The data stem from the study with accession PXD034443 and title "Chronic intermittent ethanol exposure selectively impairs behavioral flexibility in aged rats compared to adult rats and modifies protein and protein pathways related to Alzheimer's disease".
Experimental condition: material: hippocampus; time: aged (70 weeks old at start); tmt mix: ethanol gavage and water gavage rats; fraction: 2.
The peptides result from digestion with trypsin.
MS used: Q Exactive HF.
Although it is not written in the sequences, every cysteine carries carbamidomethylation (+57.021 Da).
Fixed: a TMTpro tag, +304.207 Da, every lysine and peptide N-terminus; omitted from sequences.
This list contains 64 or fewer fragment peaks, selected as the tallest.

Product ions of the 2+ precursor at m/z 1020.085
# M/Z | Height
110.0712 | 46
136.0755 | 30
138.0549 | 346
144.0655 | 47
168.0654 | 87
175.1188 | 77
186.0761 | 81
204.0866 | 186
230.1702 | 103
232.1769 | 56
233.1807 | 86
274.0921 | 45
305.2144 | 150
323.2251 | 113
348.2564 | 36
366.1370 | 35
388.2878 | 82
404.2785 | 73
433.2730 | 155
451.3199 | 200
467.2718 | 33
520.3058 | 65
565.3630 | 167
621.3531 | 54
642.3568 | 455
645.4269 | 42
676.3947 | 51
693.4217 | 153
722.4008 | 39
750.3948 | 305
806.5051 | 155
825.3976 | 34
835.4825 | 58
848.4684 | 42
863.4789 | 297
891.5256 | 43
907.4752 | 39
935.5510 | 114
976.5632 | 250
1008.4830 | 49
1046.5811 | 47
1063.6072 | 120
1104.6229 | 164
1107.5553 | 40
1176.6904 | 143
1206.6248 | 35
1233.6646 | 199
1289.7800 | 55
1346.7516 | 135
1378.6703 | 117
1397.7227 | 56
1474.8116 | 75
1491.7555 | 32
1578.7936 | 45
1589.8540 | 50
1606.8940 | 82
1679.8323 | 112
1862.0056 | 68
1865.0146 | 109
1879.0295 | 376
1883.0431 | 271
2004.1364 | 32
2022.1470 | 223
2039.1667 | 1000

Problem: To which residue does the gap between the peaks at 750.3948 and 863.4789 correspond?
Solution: The residue mass of leucine or isoleucine (L/I) is 113.0841, which matches the gap of 113.0841.

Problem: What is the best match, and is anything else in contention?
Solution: QSTEILQELQNK
Assignment confidence: 99%
Also possible: none in contention

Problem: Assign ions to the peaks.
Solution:
- 451.3199: y1 +K
- 565.3630: y2 +N
- 693.4217: y3 +Q
- 806.5051: y4 +L
- 935.5510: y5 +E
- 1063.6072: y6 +Q
- 1176.6904: y7 +L
- 1289.7800: y8 +I
- 1606.8940: y11 +STE
- 433.2730: b1 +Q
- 520.3058: b2 +S
- 621.3531: b3 +T
- 750.3948: b4 +E
- 863.4789: b5 +I
- 976.5632: b6 +L
- 1104.6229: b7 +Q
- 1233.6646: b8 +E
- 1346.7516: b9 +L
- 1474.8116: b10 +Q
- 676.3947: y3-NH3
- 1046.5811: y6-NH3
- 722.4008: a4
- 835.4825: a5
- 2039.1667: parent
- 305.2144: whole tag

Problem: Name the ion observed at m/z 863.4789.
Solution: The peak at m/z 863.4789 is b5: the first 5 residues (QSTEI), charge 1+.

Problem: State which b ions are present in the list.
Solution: b1, b2, b3, b4, b5, b6, b7, b8, b9 and b10.